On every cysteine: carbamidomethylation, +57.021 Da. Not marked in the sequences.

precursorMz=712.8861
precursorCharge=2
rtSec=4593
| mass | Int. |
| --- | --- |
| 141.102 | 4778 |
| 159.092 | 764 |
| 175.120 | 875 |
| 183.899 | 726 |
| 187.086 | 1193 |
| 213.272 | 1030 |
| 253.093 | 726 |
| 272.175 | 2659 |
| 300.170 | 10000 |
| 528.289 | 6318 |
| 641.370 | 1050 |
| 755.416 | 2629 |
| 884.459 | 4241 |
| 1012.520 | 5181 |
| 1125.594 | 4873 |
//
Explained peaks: y1 +R = 175.120; y6 = 528.289; y7 +L = 641.370; y8 +N = 755.416; y9 +E = 884.459; y10 +Q = 1012.520; y11 +I = 1125.594; b2 +IW = 300.170; a2 = 272.175; imm(W) = 159.092
Call: IWIQENLPGAGAR (confidence 0.99)
Modifications: none
Error: +0.3 ppm
Share of listed intensity explained: 82%
Bond coverage: 7 of 12
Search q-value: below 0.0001
Neutral mass: 1423.758 Da
Residues whose order the peaks leave open: I1-W2, P8-A12

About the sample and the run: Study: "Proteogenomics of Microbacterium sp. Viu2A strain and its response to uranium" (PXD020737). Sample species: Microbacterium sp. Experimental condition: strain: Viu2A. The peptides result from digestion with trypsin. The instrument used was Q Exactive HF.